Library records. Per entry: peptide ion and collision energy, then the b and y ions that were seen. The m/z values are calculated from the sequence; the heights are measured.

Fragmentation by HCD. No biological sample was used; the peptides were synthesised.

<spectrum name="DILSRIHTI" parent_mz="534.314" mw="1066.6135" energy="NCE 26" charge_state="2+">
<mz>229.118 233.150 370.208 418.243 420.259 468.767 476.801 585.336 698.420 726.426 835.478 839.510</mz>
<intensity>466 466 133 599 333 999 133 67 266 466 599 733</intensity>
<annotation>"b2" "y2" "y3" "b7++" "y7++" "b8++" "y8++" "b5" "b6" "y6" "b7" "y7"</annotation>
</spectrum>

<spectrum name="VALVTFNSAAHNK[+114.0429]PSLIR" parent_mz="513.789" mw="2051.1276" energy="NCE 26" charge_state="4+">
<mz>171.113 175.119 284.197 288.203 293.190 383.265 401.287 436.577 471.280 474.592 484.313 488.319 523.615 539.809 551.290 557.297 575.328 585.372 590.320 610.847 628.015 631.381 651.694 654.363 711.384 784.918 826.431 835.442 884.976 941.553</mz>
<intensity>370 40 210 20 50 80 20 30 40 20 60 30 80 110 50 200 240 260 170 270 90 30 40 629 859 440 120 999 190 70</intensity>
<annotation>"b2" "y1" "b3" "y2" "y5++" "b4" "y3" "y11+++" "y7++" "y12+++" "b5" "y4" "y13+++" "y8++" "b15+++" "y14+++" "y9++" "y5" "y15+++" "y10++" "y16+++" "b6" "y17+++" "y11++" "y12++" "y13++" "b15++" "y14++" "y15++" "y7"</annotation>
</spectrum>

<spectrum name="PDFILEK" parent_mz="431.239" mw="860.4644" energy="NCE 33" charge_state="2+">
<mz>147.113 213.087 276.155 360.155 389.239 473.239 502.324 586.324 649.392 715.366 764.419</mz>
<intensity>679 929 549 999 819 340 250 50 440 10 849</intensity>
<annotation>"y1" "b2" "y2" "b3" "y3" "b4" "y4" "b5" "y5" "b6" "y6"</annotation>
</spectrum>

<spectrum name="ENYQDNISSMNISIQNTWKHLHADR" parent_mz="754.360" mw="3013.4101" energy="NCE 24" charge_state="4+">
<mz>244.093 703.358 713.357 748.385 751.052 803.416 827.408 859.958 916.979 1026.016 1069.532</mz>
<intensity>333 333 833 666 333 999 333 333 333 333 500</intensity>
<annotation>"b2" "y11++" "y18+++" "y6" "y19+++" "y13++" "y21+++" "y14++" "y15++" "y17++" "y18++"</annotation>
</spectrum>

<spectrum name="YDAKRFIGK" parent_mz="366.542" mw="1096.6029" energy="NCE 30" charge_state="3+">
<mz>147.113 204.134 279.098 310.698 317.218 374.745 410.264 464.287 467.777 620.388 748.483</mz>
<intensity>509 410 130 40 100 150 719 40 999 170 100</intensity>
<annotation>"y1" "y2" "b2" "y5++" "y3" "y6++" "y7++" "y4" "y8++" "y5" "y6"</annotation>
</spectrum>

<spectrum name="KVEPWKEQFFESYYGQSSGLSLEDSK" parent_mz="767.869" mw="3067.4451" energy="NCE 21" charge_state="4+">
<mz>147.113 228.171 234.145 339.669 357.213 396.211 424.722 468.238 478.214 511.754 575.783 591.298 604.294 621.298 640.305 660.343 678.330 682.991 685.825 712.002 724.864 768.380 791.415 797.715 826.725 848.436 849.912 931.443 935.468 959.954 974.787 1022.500 1023.983 1067.500 1111.016 1139.526 1150.559 1207.580 1239.584</mz>
<intensity>10 10 60 10 80 30 10 60 120 110 60 150 40 40 100 40 509 70 30 310 50 999 160 30 40 440 509 380 290 190 10 340 250 70 30 190 20 40 20</intensity>
<annotation>"y1" "b2" "y2" "y6++" "b3" "y7++" "y8++" "y9++" "y4" "y10++" "y11++" "y5" "y12++" "b14+++" "b15+++" "b10++" "y6" "b16+++" "y13++" "b17+++" "b11++" "b12++" "y7" "b20+++" "b21+++" "y8" "b13++" "b14++" "y9" "b15++" "b25+++" "y10" "b16++" "b17++" "b18++" "b19++" "y11" "y12" "b21++"</annotation>
</spectrum>

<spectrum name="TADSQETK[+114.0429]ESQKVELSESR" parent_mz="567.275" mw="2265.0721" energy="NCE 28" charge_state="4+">
<mz>173.092 175.119 239.616 262.151 288.119 375.151 391.194 410.214 474.261 478.226 503.210 511.934 538.291 545.616 552.744 559.264 581.807 591.310 625.969 631.317 632.252 646.328 660.327 698.670 720.352 722.349 724.337 733.300 767.397 817.921 819.421 838.392 882.442 938.450 946.471 989.987</mz>
<intensity>589 20 20 180 110 20 80 20 80 340 40 60 40 100 20 20 290 320 160 90 50 420 240 999 440 350 20 20 260 450 270 50 519 60 120 40</intensity>
<annotation>"b2" "y1" "y4++" "y2" "b3" "b4" "y3" "y7++" "y8++" "y4" "b5" "y12+++" "y9++" "y13+++" "b9++" "b14+++" "y10++" "y5" "b16+++" "y15+++" "b6" "y11++" "y16+++" "y17+++" "y6" "y18+++" "b12++" "b7" "y12++" "y13++" "y7" "b14++" "y14++" "b16++" "y15++" "y16++"</annotation>
</spectrum>

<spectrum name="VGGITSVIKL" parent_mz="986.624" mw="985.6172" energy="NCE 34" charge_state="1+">
<mz>157.097 214.119 260.197 327.203 373.281 428.250 472.349 515.282 559.381 614.351 660.429 727.435 830.535 855.530 887.556</mz>
<intensity>70 456 999 526 333 368 158 876 280 561 210 140 53 53 53</intensity>
<annotation>"b2" "b3" "y2" "b4" "y3" "b5" "y4" "b6" "y5" "b7" "y6" "b8" "y8" "b9" "y9"</annotation>
</spectrum>

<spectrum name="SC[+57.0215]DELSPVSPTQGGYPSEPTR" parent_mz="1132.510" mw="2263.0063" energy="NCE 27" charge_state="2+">
<mz>175.119 248.070 363.097 373.219 492.139 502.262 589.294 605.224 645.310 686.347 688.826 692.256 786.886 789.308 830.402 849.410 888.377 906.432 963.453 975.409 1091.512 1289.612 1358.589 1376.644 1475.713 1572.765 1578.674 1659.797</mz>
<intensity>24 85 97 256 231 49 24 134 49 658 73 231 329 12 183 73 146 49 219 97 73 695 12 609 49 999 73 292</intensity>
<annotation>"y1" "b2" "b3" "y3" "b4" "y4" "y5" "b5" "y12++" "y6" "y13++" "b6" "y15++" "b7" "y16++" "y7" "b8" "y8" "y9" "b9" "y10" "y12" "b13" "y13" "y14" "y15" "b15" "y16"</annotation>
</spectrum>

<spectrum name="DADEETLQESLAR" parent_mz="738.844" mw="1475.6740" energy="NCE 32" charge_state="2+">
<mz>175.119 187.071 246.156 302.098 352.190 359.240 431.141 446.272 560.183 575.315 661.231 703.373 774.315 816.457 917.505 1046.548 1175.590 1290.617</mz>
<intensity>180 410 180 470 10 110 170 390 80 519 80 909 30 679 999 569 200 150</intensity>
<annotation>"y1" "b2" "y2" "b3" "y6++" "y3" "b4" "y4" "b5" "y5" "b6" "y6" "b7" "y7" "y8" "y9" "y10" "y11"</annotation>
</spectrum>

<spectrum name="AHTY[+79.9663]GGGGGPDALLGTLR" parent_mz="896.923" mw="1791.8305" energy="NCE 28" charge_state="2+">
<mz>175.119 209.103 288.203 310.151 389.251 446.272 553.181 559.356 610.202 667.224 672.440 724.245 743.477 781.266 792.875 838.288 861.404 955.557 1012.579 1050.368 1069.600 1121.405 1126.621 1183.643 1234.489 1240.664 1347.573 1404.594 1483.694 1584.742</mz>
<intensity>200 999 40 340 40 360 250 210 100 80 90 80 500 40 270 110 490 170 130 190 140 90 190 160 100 519 160 30 350 709</intensity>
<annotation>"y1" "b2" "y2" "b3" "y3" "y4" "b4" "y5" "b5" "b6" "y6" "b7" "y7" "b8" "y16++" "b9" "y17++" "y9" "y10" "b11" "y11" "b12" "y12" "y13" "b13" "y14" "b14" "b15" "y15" "y16"</annotation>
</spectrum>

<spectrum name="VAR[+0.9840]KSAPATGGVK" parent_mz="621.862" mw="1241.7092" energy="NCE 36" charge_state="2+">
<mz>147.113 171.113 246.181 303.203 328.198 360.224 458.267 461.272 532.309 536.809 543.325 572.328 614.362 629.362 700.399 787.431 915.526 997.543</mz>
<intensity>160 340 50 60 110 130 280 160 40 40 20 40 20 779 310 999 659 10</intensity>
<annotation>"y1" "b2" "y2" "y3" "b3" "y4" "y10++" "y5" "y6" "y11++" "b5" "y12++" "b6" "y7" "y8" "y9" "y10" "b11"</annotation>
</spectrum>

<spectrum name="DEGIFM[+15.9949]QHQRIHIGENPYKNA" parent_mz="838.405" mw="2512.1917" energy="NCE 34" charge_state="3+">
<mz>204.098 245.077 302.098 332.193 415.182 495.256 503.254 562.251 592.309 629.785 686.327 706.352 754.857 770.405 811.399 838.934 839.910 892.416 902.964 904.431 961.452 976.481 1005.500 1009.979 1050.016 1091.510 1371.647</mz>
<intensity>230 500 999 330 160 20 70 40 130 100 50 50 320 40 160 220 130 50 20 120 410 20 20 60 50 50 20</intensity>
<annotation>"y2" "b2" "b3" "y3" "b4" "y4" "y9++" "b5" "y5" "b10++" "b11++" "y6" "b12++" "y13++" "b13++" "y14++" "b14++" "y8" "y15++" "b15++" "b16++" "y16++" "y9" "b17++" "y17++" "b18++" "b11"</annotation>
</spectrum>